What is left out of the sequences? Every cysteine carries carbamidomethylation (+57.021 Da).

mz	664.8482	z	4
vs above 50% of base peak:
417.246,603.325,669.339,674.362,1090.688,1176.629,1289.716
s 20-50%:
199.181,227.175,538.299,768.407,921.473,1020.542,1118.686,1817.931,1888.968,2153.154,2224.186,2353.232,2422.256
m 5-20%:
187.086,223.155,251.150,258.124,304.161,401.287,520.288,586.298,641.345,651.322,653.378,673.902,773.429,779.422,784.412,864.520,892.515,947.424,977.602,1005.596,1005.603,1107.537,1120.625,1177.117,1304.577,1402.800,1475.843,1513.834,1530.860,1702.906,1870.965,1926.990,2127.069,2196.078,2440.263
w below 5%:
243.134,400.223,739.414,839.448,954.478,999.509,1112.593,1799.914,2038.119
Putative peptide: HITSVMVADGDQLLGVVHMHDLLR
Confidence: 0.99
Molecular formula: C115H190N34O34S2; Precursor error: +0.4 ppm; Bond coverage: 15 of 23; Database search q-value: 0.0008; Order not shown by the fragments: H1-I2, T3-V5, G10-D11, G15-V16, H20-D21, L22-R24
What each peak is:
int(LL-CO) 199.181
a2 223.155
int(LL) 227.175
b2 251.150
y3 401.287
b5-H2O 520.288
b5 538.299
a6 641.345
b6-H2O 651.322
y5 653.378
b6 669.339
b7 768.407
y6 784.412
b8 839.448
y7 921.473
b9 954.478
y8 1020.542
y10 1176.629
y11 1289.716
y12 1402.800
y13-NH3 1513.834
y13 1530.860
y15 1702.906
y16-H2O 1799.914
y16 1817.931
y17-H2O 1870.965
y17 1888.968

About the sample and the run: Organism: Enterobacter cloacae. Recorded for this sample: strain: ATCC 23355; material: cell lysate; extract: streptavidin enrichment of click-labelled proteins. The proteins were cleaved with trypsin. Data acquired on Q Exactive Plus. Fragments with a clear isotope pattern were recalculated as singly charged ions.